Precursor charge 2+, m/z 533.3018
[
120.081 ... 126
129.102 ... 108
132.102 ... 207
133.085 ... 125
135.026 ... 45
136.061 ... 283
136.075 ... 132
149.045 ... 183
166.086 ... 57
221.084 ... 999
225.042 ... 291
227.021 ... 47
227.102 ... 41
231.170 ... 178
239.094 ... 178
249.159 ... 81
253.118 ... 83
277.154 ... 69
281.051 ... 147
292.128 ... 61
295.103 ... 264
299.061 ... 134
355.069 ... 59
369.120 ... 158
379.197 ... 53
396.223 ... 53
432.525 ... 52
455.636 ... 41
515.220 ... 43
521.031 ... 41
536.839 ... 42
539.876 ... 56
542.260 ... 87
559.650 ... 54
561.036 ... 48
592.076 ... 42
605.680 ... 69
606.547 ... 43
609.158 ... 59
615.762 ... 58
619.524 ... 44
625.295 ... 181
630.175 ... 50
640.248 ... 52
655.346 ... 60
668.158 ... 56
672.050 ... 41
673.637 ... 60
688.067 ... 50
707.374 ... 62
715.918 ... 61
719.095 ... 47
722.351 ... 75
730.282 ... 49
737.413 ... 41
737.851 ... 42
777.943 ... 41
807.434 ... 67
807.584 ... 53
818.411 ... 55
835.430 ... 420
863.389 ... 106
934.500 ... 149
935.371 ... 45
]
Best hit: YLYQGPIVL (99%)
PTMs: none
Precursor error: -1.5 ppm
Cleavages seen: 5 of 8
Protein: Alpha-S2-casein (CSN1S2, P02663)
Position in protein: 113-121
Peak assignments:
[
120.081 ... 126 <?>
129.102 ... 108 <?>
132.102 ... 207 <y1+>
133.085 ... 125 <?>
135.026 ... 45 <?>
136.061 ... 283 <?>
136.075 ... 132 <immonium Y>
149.045 ... 183 <?>
166.086 ... 57 <?>
221.084 ... 999 <?>
225.042 ... 291 <?>
227.021 ... 47 <?>
227.102 ... 41 <?>
231.170 ... 178 <y2+>
239.094 ... 178 <?>
249.159 ... 81 <a2+>
253.118 ... 83 <?>
277.154 ... 69 <b2+>
281.051 ... 147 <?>
292.128 ... 61 <?>
295.103 ... 264 <?>
299.061 ... 134 <?>
355.069 ... 59 <?>
369.120 ... 158 <?>
379.197 ... 53 <?>
396.223 ... 53 <int. QGPI>
432.525 ... 52 <?>
455.636 ... 41 <?>
515.220 ... 43 <?>
521.031 ... 41 <?>
536.839 ... 42 <?>
539.876 ... 56 <?>
542.260 ... 87 <?>
559.650 ... 54 <?>
561.036 ... 48 <?>
592.076 ... 42 <?>
605.680 ... 69 <?>
606.547 ... 43 <?>
609.158 ... 59 <?>
615.762 ... 58 <?>
619.524 ... 44 <?>
625.295 ... 181 <b5+>
630.175 ... 50 <?>
640.248 ... 52 <?>
655.346 ... 60 <?>
668.158 ... 56 <?>
672.050 ... 41 <?>
673.637 ... 60 <?>
688.067 ... 50 <?>
707.374 ... 62 <?>
715.918 ... 61 <?>
719.095 ... 47 <?>
722.351 ... 75 <b6+>
730.282 ... 49 <?>
737.413 ... 41 <?>
737.851 ... 42 <?>
777.943 ... 41 <?>
807.434 ... 67 <a7+>
807.584 ... 53 <?>
818.411 ... 55 <b7-NH3+>
835.430 ... 420 <b7+>
863.389 ... 106 <?>
934.500 ... 149 <b8+>
935.371 ... 45 <?>
]

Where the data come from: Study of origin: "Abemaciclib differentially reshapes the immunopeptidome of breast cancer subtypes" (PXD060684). The sample was prepared from Homo sapiens. Sample conditions: strain: CAMA-1; material: cell line; health: breast adenocarcinoma (HR+); treatment: abemaciclib. Protease treatment was omitted before the peptides were measured. The instrument was LTQ FT.